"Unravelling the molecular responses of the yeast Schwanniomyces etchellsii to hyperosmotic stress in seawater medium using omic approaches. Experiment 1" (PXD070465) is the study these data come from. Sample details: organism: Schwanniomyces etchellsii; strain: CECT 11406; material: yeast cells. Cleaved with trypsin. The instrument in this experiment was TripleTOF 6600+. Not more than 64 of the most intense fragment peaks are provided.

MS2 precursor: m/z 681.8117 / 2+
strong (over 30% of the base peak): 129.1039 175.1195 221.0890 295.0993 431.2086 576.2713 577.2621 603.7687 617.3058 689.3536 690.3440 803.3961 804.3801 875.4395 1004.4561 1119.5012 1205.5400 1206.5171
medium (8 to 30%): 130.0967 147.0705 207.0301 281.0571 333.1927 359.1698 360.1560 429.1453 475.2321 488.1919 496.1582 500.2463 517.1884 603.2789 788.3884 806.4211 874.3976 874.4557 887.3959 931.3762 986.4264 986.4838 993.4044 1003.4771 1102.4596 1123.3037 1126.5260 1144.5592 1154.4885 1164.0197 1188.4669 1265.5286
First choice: GVSDEANLDETGR
Confidence: very high, 99%
Alternative assignments: n/a
Calculated monoisotopic mass: 1361.6059 Da
Mass error: +2.2 ppm
Explained intensity: 35%
Bond coverage: 9 of 12
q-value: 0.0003
Measured neutral mass: 1361.609 Da
Residues the ladder does not order: G1-V2, D9-E10, T11-G12
Identified fragments:
577.2621 → y(5)
1206.5171 → y(11)
129.1039 → a(2)
804.3801 → y(7)
1004.4561 → y(9)
1119.5012 → y(10)
175.1195 → y(1)
603.7687 → y(11)^2
690.3440 → y(6)
333.1927 → y(3)
488.1919 → b(5)
1102.4596 → y(10)-17